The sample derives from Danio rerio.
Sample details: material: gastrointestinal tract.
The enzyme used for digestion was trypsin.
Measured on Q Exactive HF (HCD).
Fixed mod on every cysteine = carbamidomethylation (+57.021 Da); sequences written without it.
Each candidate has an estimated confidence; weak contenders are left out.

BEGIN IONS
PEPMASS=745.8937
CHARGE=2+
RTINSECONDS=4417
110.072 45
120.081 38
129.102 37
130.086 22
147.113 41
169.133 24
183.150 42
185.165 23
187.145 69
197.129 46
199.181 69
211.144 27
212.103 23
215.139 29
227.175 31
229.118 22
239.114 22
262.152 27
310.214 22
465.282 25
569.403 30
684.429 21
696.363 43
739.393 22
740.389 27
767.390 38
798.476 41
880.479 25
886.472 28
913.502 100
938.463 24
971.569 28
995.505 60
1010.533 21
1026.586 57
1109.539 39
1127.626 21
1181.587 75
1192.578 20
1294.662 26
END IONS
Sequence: VPIWDQYSELLK
Probability correct: 0.90
Elemental formula: C71H107N15O20
Monoisotopic mass: 1489.7817 Da
Mass error: -5.9 ppm
Explained intensity: 29%
Backbone bonds with an ion: 6 of 11
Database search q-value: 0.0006
Taxon: Danio rerio
Precursor neutral mass: 1489.773 Da
Identified fragments:
| m/z | ion |
|---|---|
| 147.113 | y1 |
| 880.479 | y7 |
| 995.505 | y8 |
| 1181.587 | y9 |
| 1294.662 | y10 |
| 696.363 | y11++ |
| 197.129 | b2 |
| 310.214 | b3 |
| 129.102 | y1-H2O |
| 130.086 | y1-NH3 |
| 169.133 | a2 |